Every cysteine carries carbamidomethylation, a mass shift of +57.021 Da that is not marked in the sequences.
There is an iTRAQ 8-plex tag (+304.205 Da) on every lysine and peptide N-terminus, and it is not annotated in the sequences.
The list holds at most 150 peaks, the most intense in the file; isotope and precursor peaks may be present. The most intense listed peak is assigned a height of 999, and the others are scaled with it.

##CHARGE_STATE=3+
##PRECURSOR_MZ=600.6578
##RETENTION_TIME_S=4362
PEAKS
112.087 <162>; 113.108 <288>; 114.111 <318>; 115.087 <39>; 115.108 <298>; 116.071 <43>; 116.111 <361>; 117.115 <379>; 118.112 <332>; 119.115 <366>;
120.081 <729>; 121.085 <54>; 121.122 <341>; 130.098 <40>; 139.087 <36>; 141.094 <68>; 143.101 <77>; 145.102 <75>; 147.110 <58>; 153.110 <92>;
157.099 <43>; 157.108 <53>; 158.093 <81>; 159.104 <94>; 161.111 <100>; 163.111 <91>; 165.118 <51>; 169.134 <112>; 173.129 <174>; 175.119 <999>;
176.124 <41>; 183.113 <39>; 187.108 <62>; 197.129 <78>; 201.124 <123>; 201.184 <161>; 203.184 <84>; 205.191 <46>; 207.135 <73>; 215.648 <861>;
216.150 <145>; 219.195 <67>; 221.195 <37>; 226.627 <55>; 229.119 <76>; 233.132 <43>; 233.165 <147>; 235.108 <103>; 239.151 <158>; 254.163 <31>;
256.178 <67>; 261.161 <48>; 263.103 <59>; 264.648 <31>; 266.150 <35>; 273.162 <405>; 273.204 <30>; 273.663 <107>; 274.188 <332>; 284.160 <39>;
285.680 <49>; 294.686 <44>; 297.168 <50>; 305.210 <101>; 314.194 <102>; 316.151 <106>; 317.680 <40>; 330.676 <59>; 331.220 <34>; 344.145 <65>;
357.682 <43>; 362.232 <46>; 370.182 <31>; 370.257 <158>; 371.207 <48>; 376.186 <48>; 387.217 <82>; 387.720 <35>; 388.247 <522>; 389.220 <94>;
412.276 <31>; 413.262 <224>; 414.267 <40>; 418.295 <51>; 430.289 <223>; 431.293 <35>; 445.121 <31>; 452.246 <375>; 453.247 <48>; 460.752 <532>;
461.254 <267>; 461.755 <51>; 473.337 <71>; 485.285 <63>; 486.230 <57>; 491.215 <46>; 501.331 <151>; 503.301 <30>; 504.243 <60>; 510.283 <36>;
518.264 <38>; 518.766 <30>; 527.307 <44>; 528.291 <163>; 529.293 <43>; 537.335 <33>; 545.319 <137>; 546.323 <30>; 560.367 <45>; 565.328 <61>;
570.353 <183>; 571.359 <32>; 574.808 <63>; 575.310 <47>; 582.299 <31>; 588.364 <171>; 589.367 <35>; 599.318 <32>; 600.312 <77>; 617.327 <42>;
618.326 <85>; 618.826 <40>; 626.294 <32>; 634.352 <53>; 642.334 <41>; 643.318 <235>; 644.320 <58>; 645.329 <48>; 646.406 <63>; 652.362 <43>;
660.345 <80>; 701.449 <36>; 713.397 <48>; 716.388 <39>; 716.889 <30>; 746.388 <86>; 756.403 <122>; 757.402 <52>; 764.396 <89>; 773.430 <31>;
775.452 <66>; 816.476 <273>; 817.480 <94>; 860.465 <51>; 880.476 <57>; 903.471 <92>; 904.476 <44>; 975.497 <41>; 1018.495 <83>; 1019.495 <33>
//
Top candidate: M(+15.99)LSLDFLDDVRR [0.99]
Modifications: oxidation on M1; Molecular formula: C71[13C]7H130N21[15N]O24S; Mass error: -2.1 ppm; Bond coverage: 11 of 11; Residues whose order the peaks leave open: none
Peak labels: immonium R-NH3 112.087 | tag reporter 113.108 | tag reporter 114.111 | tag reporter 115.108 | tag reporter 116.111 | tag reporter 117.115 | tag reporter 118.112 | tag reporter 119.115 | tag reporter 121.122 | y1-H2O 157.108 | y1-NH3 158.093 | internal LS-CO 173.129 | y1 175.119 | y1 isotope 176.124 | internal LS-H2O 183.113 | internal LS 201.124 | y3-NH3^2 207.135 | y3^2 215.648 | y3^2 isotope 216.150 | internal LD 229.119 | internal FL-CO 233.165 | internal DF-CO 235.108 | internal VR 256.178 | internal FL 261.161 | internal DF 263.103 | y4-NH3^2 264.648 | y4^2 273.162 | y4^2 isotope 273.663 | tag ion 305.210 | y2-NH3 314.194 | internal SLD 316.151 | y5^2 330.676 | y2 331.220 | internal LDD 344.145 | internal DVR 371.207 | internal LDF 376.186 | y6^2 387.217 | y6^2 isotope 387.720 | y3-H2O 412.276 | y3-NH3 413.262 | y3-NH3 isotope 414.267 | y3 430.289 | y3 isotope 431.293 | b1 452.246 | b1 isotope 453.247 | y7^2 460.752 | y7^2 isotope 461.254 | y7^2 2nd isotope 461.755 | internal DDVR 486.230 | internal DFLD 491.215 | b2-CH4SO 501.331 | y8^2 518.264 | y8^2 isotope 518.766 | y4-H2O 527.307 | y4-NH3 528.291 | y4-NH3 isotope 529.293 | a2 537.335 | y4 545.319 | y4 isotope 546.323 | b2 565.328 | y9^2 574.808 | y9^2 isotope 575.310 | b3-CH4SO 588.364 | b3-CH4SO isotope 589.367 | y10^2 618.326 | y10^2 isotope 618.826 | b3-H2O 634.352 | y5-H2O 642.334 | y5-NH3 643.318 | y5-NH3 isotope 644.320 | y5-NH3 2nd isotope 645.329 | b3 652.362 | y5 660.345 | b4-CH4SO 701.449 | y6-NH3 756.403 | y6-NH3 isotope 757.402 | y6 773.430 | b5-CH4SO 816.476 | b5-CH4SO isotope 817.480 | b5 880.476 | y7-NH3 903.471 | y7-NH3 isotope 904.476 | y8-NH3 1018.495 | y8-NH3 isotope 1019.495

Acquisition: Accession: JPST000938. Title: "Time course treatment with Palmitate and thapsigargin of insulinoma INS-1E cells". The sample under study is from Rattus rattus. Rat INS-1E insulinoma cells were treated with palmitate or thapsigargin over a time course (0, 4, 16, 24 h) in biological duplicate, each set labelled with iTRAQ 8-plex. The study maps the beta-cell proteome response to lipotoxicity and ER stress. Experimental condition: material: INS-1E insulinoma cells; strain: INS-1E. Digestion of the proteins employed trypsin. Mass spectrometer LTQ Orbitrap Velos, fragmentation HCD.